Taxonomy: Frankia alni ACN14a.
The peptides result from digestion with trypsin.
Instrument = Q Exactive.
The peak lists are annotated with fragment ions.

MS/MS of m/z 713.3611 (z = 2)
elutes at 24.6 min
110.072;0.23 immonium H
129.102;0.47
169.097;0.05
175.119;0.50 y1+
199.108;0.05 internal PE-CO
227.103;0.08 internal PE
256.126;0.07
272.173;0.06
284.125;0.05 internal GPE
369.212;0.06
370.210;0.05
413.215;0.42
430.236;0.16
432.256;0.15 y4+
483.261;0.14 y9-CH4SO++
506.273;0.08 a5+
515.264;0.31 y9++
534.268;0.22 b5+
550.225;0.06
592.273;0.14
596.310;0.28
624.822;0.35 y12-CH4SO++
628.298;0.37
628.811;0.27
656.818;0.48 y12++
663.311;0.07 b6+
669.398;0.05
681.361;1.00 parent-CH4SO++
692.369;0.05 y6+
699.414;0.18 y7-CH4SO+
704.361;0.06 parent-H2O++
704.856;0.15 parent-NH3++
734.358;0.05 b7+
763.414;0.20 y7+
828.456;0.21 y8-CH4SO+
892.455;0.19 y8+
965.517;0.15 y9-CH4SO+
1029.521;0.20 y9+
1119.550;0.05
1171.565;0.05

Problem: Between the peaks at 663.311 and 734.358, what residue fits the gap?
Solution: Between the peaks lies a gap of 71.047, matching alanine (A), for which the residue mass is 71.037.

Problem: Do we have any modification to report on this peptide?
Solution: Yes, namely oxidation on M8.

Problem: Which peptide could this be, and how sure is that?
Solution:
1. LGPEHEAM[Oxidation]IGTVR 99%